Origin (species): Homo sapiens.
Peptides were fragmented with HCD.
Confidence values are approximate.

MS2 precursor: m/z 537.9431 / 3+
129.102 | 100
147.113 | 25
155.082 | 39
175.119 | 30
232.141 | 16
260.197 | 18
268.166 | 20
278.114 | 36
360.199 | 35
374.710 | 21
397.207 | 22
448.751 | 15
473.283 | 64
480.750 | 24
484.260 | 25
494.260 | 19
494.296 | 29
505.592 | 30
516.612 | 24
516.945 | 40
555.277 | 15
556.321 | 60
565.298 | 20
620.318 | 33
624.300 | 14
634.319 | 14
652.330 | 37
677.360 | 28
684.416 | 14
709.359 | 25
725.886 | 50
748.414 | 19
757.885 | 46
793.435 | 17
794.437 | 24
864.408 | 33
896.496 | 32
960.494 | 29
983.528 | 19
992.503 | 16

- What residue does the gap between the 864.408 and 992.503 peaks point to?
  Gap of 128.095 observed, consistent with residue mass 128.095 for lysine (K).

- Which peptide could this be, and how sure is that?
  PPGIEASPDKM(+15.99)LQGR [confident]

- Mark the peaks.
  175.119	y1
232.141	y2
360.199	y3
473.283	y4
620.318	y5
748.414	y6
374.710	y6++
960.494	y8
480.750	y8++
624.300	y11++
709.359	y13++
757.885	y14++
505.592	y14+++
494.260	b5
565.298	b6
652.330	b7
864.408	b9
992.503	b10
556.321	y5-CH4SO
684.416	y6-CH4SO
896.496	y8-CH4SO
448.751	y8-CH4SO++
983.528	y9-CH4SO
677.360	y13-CH4SO++
725.886	y14-CH4SO++
634.319	b7-H2O
516.612	precursor-CH4SO+++
155.082	internal PG
268.166	internal PGI
397.207	internal PGIE
555.277	internal PGIEAS
516.945	precursor-CH4SO+++ 13C